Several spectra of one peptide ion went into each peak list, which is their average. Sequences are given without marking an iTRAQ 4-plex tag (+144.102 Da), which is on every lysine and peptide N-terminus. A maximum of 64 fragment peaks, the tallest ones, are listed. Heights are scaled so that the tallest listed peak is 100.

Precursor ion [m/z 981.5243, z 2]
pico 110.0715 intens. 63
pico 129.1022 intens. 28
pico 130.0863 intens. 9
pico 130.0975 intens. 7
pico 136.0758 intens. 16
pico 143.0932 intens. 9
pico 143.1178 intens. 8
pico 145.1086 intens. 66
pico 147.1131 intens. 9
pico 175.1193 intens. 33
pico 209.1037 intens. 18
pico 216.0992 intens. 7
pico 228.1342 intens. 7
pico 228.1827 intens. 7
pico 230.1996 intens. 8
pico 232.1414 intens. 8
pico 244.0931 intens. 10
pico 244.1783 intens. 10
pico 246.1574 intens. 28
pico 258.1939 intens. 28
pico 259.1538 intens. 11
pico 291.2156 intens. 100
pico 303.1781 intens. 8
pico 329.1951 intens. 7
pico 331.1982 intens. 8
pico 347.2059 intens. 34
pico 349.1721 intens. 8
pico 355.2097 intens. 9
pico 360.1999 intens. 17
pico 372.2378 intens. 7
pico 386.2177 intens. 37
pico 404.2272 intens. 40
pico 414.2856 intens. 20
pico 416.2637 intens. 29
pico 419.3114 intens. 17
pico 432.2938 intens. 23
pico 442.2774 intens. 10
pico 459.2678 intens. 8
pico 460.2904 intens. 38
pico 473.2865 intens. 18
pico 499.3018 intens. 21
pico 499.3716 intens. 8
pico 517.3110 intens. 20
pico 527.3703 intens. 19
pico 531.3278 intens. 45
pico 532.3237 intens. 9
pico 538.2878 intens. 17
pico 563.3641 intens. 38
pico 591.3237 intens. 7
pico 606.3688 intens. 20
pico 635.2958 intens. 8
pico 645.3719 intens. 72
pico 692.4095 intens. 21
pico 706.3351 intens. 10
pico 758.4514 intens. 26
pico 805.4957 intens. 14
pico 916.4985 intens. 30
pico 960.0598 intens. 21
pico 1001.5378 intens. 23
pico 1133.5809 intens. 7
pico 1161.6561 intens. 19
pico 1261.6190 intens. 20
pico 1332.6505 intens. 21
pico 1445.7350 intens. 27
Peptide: SATIIAETDGTLWGVQR
How sure: 0.99
Theoretical neutral mass: 1961.0340 Da
Matched intensity: 25%
Stretches of unproven order: E7-D9, G10-W13, G14-Q16
Labelled peaks:
145.1086 tag ion
175.1193 y1
232.1414 b1
303.1781 b2
386.2177 b3-H2O
404.2272 b3
459.2678 y4
499.3018 b4-H2O
517.3110 b4
916.4985 y8
1261.6190 y11
1332.6505 y12
1445.7350 y13

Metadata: Taxonomy: Plasmodium falciparum. MS/MS fragmentation: HCD.